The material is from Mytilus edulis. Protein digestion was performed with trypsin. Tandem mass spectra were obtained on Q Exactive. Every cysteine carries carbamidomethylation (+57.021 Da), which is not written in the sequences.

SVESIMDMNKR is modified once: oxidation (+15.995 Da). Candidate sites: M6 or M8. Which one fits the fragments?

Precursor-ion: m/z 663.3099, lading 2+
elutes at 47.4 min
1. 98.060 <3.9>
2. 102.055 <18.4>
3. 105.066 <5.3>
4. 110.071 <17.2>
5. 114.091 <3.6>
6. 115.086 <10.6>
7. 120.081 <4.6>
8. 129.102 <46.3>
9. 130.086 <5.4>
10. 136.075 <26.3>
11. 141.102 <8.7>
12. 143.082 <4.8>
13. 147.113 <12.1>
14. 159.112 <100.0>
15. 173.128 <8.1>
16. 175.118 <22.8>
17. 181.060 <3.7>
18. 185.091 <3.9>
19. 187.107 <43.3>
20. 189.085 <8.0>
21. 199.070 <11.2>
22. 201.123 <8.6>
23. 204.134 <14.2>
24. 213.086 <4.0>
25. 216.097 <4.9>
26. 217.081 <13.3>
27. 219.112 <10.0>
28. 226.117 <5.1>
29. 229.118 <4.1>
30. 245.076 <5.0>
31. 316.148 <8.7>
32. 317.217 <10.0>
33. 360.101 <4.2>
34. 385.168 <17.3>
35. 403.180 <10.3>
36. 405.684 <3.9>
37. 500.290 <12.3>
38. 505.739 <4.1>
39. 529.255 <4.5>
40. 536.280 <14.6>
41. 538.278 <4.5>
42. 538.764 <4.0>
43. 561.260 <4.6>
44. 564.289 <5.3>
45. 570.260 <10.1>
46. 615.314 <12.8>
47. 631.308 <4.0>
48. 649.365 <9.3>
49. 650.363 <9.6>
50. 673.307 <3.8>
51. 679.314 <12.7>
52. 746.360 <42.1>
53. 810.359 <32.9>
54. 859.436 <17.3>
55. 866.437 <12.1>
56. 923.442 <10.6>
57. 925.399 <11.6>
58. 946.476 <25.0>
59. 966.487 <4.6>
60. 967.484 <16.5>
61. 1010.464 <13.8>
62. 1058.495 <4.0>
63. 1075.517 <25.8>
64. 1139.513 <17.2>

M8, not M6, is consistent with y(4) at 564.289 and y(5) at 679.314. The site is M8, and the peptide is written SVESIMDM[Oxidation]NKR.

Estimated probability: 99%
Peak labels: E immonium = 102.055, a(2) = 159.112, y(1) = 175.118, b(2) = 187.107, b(3) = 316.148, b(4)-H2O = 385.168, b(4) = 403.180, y(6) 2+ = 405.684, y(4)-CH4SO = 500.290, y(8) 2+ = 505.739, y(9)-H2O 2+ = 561.260, y(4) = 564.289, y(9) 2+ = 570.260, y(5)-CH4SO = 615.314, precursor-CH4SO 2+ = 631.308, y(5) = 679.314, y(6)-CH4SO = 746.360, y(6) = 810.359, y(7)-CH4SO = 859.436, y(7) = 923.442, y(8)-CH4SO = 946.476, y(8) = 1010.464, y(9)-CH4SO = 1075.517, y(9) = 1139.513